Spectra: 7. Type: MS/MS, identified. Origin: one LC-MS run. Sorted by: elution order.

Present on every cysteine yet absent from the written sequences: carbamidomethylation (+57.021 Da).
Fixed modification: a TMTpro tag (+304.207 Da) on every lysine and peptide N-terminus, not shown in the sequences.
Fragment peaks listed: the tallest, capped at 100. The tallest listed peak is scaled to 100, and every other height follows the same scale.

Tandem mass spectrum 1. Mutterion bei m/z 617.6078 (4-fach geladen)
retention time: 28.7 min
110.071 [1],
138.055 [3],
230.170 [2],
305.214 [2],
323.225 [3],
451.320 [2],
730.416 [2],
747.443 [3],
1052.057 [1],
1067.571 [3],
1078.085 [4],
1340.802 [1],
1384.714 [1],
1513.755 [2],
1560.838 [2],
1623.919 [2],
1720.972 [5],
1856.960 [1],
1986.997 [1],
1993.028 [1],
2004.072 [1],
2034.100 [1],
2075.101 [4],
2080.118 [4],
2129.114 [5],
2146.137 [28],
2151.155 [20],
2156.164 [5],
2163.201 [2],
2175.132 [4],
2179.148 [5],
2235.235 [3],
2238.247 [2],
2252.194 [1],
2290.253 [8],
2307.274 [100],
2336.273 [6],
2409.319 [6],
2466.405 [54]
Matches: {"NTARPPGEAGEEAKK": "strong"}
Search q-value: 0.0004
Taxon: Rattus norvegicus
Annotation:
mz,ion
451.320,y1
1340.802,y7
1623.919,y10
1720.972,y11
747.443,b4
1384.714,b11
1513.755,b12
730.416,b4-NH3
305.214,cleaved tag

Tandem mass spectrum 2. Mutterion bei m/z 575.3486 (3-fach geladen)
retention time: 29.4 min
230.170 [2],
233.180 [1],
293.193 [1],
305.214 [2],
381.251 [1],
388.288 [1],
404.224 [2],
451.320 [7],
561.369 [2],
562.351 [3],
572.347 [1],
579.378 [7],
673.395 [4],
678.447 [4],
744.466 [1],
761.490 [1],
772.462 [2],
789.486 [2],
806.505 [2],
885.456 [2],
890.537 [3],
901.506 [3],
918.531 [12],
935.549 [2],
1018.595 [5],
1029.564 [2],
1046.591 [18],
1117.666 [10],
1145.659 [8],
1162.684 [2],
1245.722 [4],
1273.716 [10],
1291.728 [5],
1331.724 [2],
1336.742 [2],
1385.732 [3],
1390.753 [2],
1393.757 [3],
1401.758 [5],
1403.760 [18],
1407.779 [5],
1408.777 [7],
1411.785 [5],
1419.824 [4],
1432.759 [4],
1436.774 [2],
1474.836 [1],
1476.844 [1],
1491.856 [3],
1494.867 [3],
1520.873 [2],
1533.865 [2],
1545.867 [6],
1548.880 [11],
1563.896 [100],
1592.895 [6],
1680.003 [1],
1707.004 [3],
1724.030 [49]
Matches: {"RQTVEQVQK": "very strong"}
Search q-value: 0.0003
Taxon: Rattus norvegicus
Annotation:
mz,ion
451.320,y1
579.378,y2
678.447,y3
806.505,y4
935.549,y5
789.486,b4
918.531,b5
1046.591,b6
1145.659,b7
1273.716,b8
561.369,y2-H2O
562.351,y2-NH3
1245.722,y8-H2O
572.347,b2-NH3
673.395,b3-NH3
772.462,b4-NH3
901.506,b5-NH3
1029.564,b6-NH3
761.490,a4
890.537,a5
1018.595,a6
1117.666,a7
1724.030,precursor
305.214,cleaved tag

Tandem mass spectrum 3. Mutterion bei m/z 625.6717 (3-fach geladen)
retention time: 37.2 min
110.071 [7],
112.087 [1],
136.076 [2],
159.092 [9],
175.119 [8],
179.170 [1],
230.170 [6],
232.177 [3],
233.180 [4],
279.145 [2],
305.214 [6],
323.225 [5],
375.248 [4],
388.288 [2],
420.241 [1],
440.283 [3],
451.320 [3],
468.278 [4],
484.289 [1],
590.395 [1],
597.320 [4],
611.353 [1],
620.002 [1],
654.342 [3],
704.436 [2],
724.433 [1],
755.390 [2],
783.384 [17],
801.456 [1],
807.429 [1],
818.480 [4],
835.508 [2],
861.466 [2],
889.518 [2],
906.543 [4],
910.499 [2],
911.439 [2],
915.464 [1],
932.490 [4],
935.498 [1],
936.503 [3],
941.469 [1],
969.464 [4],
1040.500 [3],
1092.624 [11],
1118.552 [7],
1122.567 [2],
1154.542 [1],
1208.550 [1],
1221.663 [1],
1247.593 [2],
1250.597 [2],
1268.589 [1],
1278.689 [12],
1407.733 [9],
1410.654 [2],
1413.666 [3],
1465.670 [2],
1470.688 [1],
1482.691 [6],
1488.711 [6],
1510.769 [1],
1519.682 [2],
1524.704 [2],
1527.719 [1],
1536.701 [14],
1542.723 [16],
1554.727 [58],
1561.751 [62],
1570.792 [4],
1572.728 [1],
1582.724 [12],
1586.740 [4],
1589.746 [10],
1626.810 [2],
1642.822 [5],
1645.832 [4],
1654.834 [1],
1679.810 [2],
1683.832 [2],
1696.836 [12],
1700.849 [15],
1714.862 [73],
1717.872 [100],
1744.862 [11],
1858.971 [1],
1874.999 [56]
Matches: {"YEGEWANNKR": "very strong"}
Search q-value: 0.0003
Taxon: Rattus norvegicus
Annotation:
mz,ion
175.119,y1
835.508,y4
906.543,y5
1092.624,y6
1221.663,y7
1278.689,y8
1407.733,y9
468.278,b1
597.320,b2
654.342,b3
783.384,b4
969.464,b5
1040.500,b6
1154.542,b7
1268.589,b8
590.395,y2-NH3
704.436,y3-NH3
818.480,y4-NH3
889.518,y5-NH3
440.283,a1
755.390,a4
941.469,a5
620.002,precursor-NH3+++
1874.999,precursor
112.087,imm. R-NH3
136.076,imm. Y
159.092,imm. W
305.214,cleaved tag

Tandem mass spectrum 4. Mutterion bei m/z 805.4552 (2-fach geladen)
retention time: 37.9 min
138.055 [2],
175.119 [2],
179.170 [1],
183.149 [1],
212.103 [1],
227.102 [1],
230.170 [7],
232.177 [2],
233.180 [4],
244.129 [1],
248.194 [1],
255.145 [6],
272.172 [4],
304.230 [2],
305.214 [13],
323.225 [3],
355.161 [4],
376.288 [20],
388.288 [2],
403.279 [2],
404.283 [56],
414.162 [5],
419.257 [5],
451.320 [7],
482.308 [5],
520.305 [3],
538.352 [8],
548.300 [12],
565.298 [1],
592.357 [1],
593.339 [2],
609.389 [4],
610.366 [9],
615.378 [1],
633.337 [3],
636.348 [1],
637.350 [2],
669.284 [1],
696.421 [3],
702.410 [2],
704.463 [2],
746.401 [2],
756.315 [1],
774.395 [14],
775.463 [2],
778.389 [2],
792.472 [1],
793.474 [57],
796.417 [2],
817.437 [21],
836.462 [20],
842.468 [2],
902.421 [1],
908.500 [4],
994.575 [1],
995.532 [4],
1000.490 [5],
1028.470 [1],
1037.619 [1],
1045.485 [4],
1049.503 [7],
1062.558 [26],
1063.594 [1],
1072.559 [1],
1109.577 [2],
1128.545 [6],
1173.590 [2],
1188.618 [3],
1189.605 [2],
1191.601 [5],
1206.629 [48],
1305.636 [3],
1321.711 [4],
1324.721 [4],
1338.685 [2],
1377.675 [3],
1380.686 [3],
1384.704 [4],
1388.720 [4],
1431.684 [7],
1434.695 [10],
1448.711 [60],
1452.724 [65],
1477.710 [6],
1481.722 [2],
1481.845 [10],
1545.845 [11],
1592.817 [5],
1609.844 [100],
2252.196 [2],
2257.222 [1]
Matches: {"VPNSDPSASK": "very strong"}
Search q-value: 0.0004
Taxon: Rattus norvegicus
Annotation:
mz,ion
451.320,y1
538.352,y2
609.389,y3
696.421,y4
793.474,y5
908.500,y6
995.532,y7
1109.577,y8
1206.629,y9
404.283,b1
615.378,b3
702.410,b4
817.437,b5
1072.559,b8
592.357,y3-NH3
775.463,y5-H2O
1188.618,y9-H2O
1189.605,y9-NH3
376.288,a1
414.162,int PNSD
305.214,cleaved tag

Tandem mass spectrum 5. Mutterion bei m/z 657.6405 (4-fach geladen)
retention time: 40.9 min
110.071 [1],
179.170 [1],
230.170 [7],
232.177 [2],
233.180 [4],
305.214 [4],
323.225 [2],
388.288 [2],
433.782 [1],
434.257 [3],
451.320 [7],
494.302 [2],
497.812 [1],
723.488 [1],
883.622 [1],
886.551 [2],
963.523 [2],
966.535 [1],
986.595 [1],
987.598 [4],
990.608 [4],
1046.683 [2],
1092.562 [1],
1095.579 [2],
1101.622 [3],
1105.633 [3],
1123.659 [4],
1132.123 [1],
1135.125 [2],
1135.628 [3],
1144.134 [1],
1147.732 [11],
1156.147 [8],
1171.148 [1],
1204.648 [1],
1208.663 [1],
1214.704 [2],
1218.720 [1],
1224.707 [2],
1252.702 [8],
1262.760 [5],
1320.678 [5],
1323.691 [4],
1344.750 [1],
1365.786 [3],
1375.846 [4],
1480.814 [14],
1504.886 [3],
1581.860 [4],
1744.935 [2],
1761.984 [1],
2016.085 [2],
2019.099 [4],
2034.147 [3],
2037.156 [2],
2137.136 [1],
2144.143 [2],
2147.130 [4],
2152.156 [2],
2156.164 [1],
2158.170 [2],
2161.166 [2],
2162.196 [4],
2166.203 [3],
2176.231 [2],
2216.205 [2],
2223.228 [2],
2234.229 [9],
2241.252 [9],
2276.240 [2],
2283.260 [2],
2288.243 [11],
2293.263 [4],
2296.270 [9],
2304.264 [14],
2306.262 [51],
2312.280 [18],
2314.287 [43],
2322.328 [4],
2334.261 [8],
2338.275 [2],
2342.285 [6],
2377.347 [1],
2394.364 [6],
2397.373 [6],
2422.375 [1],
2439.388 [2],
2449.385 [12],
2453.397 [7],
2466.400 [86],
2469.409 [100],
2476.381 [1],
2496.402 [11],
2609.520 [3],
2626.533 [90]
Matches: {"EKQEEIDTYKK": "strong"}
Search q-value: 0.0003
Taxon: Rattus norvegicus
Annotation:
mz,ion
451.320,y1
883.622,y2
1046.683,y3
1147.732,y4
1262.760,y5
1375.846,y6
1504.886,y7
1761.984,y9
434.257,b1
433.782,b2++
497.812,b3++
1123.659,b4
1252.702,b5
1365.786,b6
1480.814,b7
1581.860,b8
1744.935,b9
1224.707,a5
305.214,cleaved tag

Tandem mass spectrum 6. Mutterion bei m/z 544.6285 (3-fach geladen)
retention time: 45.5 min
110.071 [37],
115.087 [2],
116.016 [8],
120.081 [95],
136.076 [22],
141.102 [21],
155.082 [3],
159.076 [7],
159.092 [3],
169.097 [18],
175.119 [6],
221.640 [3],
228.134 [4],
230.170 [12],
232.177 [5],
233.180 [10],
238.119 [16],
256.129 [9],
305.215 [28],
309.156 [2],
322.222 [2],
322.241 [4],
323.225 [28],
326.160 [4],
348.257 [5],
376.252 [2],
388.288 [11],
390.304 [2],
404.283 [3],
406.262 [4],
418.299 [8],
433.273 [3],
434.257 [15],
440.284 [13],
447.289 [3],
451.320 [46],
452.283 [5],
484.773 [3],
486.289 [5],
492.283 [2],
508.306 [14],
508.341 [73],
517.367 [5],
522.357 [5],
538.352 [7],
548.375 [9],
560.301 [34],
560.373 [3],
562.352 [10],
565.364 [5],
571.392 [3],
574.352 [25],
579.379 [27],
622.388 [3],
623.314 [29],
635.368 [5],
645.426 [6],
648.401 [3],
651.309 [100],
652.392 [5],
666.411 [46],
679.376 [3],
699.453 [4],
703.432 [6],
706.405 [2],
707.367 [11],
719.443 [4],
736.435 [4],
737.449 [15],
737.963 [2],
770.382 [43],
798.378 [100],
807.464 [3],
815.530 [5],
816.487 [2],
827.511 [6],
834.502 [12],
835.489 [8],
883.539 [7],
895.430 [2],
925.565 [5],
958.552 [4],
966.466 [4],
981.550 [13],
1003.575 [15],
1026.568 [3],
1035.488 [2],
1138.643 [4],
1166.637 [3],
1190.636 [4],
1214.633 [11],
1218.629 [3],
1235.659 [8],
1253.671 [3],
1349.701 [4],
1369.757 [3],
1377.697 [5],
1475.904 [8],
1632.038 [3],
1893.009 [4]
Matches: {"EGCFPASAGK": "very strong"}
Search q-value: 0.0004
Taxon: Rattus norvegicus
Annotation:
mz,ion
451.320,y1
508.341,y2
579.379,y3
666.411,y4
737.449,y5
834.502,y6
434.257,b1
651.309,b3
798.378,b4
895.430,b5
966.466,b6
562.352,y3-NH3
648.401,y4-H2O
719.443,y5-H2O
816.487,y6-H2O
1035.488,b7-H2O
406.262,a1
623.314,a3
770.382,a4
141.102,int PA-CO
159.076,int AS
169.097,int PA
238.119,int PAS-H2O
256.129,int PAS
120.081,imm. F
305.215,cleaved tag

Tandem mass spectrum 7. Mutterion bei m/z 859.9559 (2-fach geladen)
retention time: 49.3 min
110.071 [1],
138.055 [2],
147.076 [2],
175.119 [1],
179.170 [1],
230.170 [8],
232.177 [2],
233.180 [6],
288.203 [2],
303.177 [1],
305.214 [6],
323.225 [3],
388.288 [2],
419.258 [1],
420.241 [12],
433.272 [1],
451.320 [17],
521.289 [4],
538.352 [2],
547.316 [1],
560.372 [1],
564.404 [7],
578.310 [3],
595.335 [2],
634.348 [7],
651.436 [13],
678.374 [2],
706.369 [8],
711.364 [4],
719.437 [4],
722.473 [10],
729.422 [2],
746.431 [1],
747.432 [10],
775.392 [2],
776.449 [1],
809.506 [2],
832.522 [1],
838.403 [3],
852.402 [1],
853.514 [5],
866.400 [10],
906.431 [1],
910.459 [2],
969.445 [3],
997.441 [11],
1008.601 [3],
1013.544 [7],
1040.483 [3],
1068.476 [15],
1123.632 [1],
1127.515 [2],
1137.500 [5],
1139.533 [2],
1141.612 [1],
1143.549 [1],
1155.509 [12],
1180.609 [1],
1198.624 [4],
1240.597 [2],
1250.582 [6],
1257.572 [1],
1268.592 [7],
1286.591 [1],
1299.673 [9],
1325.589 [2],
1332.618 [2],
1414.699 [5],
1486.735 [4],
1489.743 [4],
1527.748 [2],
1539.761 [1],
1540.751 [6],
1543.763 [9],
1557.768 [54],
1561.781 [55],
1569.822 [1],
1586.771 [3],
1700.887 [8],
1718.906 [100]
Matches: {"DTGQCMASLK": "very strong"}
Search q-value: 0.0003
Taxon: Rattus norvegicus
Annotation:
mz,ion
451.320,y1
564.404,y2
651.436,y3
722.473,y4
853.514,y5
1013.544,y6
1141.612,y7
1198.624,y8
1299.673,y9
420.241,b1
521.289,b2
578.310,b3
706.369,b4
866.400,b5
997.441,b6
1068.476,b7
1155.509,b8
1268.592,b9
1180.609,y8-H2O
1137.500,b8-H2O
1250.582,b9-H2O
678.374,a4
838.403,a5
969.445,a6
1040.483,a7
1127.515,a8
1240.597,a9
1718.906,precursor
305.214,cleaved tag

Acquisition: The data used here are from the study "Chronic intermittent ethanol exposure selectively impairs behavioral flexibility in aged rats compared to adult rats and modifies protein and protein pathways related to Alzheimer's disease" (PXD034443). The material is from Rattus norvegicus. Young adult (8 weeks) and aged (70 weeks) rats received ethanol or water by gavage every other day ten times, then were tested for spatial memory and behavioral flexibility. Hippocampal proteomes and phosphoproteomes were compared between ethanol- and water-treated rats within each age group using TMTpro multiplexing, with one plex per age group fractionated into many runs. Digestion of the proteins employed trypsin. Acquisition was done on Q Exactive HF.